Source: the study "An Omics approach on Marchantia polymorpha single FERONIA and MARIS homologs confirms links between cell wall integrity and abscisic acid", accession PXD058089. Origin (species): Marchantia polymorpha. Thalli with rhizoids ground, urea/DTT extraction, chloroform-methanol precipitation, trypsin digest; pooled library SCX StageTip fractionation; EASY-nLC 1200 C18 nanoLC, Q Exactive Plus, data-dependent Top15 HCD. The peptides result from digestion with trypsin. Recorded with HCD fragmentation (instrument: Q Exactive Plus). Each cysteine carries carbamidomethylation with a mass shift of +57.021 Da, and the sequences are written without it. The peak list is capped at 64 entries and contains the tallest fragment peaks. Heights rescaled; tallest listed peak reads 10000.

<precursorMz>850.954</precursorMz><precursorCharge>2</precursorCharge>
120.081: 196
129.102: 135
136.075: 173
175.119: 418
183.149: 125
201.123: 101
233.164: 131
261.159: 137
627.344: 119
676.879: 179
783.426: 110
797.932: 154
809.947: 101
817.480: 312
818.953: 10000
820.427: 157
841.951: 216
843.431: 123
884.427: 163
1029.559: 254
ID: (+42.01)-M(+15.99)VNIRPDEISSIIR, probability 60% / something unlisted, probability 40%
Neutral mass: 1699.893 Da
Peak labels: 175.119 [y1]; 817.480 [y7]; 818.953 [p-CH4SO++]; 820.427 [b7-CH4SO]; 841.951 [p-H2O++]; 884.427 [b7]; 1029.559 [y9]